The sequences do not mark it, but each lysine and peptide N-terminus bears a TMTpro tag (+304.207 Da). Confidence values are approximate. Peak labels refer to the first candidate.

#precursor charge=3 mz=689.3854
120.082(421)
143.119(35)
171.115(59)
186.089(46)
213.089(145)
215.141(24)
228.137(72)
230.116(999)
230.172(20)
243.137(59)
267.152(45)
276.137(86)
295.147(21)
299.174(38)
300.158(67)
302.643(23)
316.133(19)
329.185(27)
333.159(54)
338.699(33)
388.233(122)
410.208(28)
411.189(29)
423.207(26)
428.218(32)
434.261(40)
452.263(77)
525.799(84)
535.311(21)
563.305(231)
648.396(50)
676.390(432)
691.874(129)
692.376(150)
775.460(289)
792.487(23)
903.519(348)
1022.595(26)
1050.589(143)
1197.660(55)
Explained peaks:
m/z 230.116: y2 +PN
m/z 329.185: y3 +V
m/z 434.261: b1 +E
m/z 563.305: b2 +E
m/z 676.390: b3 +I
m/z 775.460: b4 +V
m/z 903.519: b5 +Q
m/z 1050.589: b6 +F
m/z 1197.660: b7 +F
m/z 213.089: y2-NH3
m/z 535.311: a2
m/z 648.396: a3
m/z 1022.595: a6
m/z 143.119: internal-GL-CO
m/z 171.115: internal-GL
m/z 186.089: internal-QG
m/z 215.141: internal-EI-CO
m/z 228.137: internal-VQ
m/z 243.137: internal-EI
m/z 267.152: internal-FF-CO
m/z 276.137: internal-QF
m/z 295.147: internal-FF
m/z 299.174: internal-QGL
m/z 300.158: internal-GLE
m/z 333.159: internal-FQG
m/z 423.207: internal-QFF
m/z 428.218: internal-QGLE
m/z 120.082: F immonium
First choice: EEIVQFFQGLEIVPN (confidence 99%)
Calculated mass: 2065.1056 Da
Mass error: +13.9 ppm
Share of listed intensity explained: 84%
Observed mass: 2065.134 Da
Order not fixed by the main ion series: Q8-I12, P14-N15

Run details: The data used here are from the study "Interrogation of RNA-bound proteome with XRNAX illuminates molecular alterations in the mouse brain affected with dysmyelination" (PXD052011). This sample is of Mus musculus origin. Experimental condition: material: whole brain. The digestion used trypsin. For these measurements the instrument was Q Exactive HF-X and fragmentation was done by HCD.